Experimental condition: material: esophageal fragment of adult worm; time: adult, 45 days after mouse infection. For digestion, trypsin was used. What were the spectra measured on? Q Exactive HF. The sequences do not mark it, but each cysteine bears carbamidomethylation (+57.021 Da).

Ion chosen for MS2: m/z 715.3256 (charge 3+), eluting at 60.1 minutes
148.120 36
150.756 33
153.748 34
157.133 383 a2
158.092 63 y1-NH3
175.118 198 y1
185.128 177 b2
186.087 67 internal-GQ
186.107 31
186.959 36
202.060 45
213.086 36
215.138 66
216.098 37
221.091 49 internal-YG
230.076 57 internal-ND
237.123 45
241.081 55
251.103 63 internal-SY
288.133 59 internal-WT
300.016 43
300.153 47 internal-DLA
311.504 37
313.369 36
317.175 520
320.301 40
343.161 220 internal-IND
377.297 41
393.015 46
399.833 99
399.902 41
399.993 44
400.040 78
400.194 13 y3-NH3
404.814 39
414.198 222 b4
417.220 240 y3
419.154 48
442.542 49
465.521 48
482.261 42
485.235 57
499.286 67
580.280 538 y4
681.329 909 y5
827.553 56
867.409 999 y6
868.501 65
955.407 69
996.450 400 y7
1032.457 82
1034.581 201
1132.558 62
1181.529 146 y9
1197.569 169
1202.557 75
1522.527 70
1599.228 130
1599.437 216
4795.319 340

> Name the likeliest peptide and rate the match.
{"AINDLADSYGQEWTYNQR": "98%"}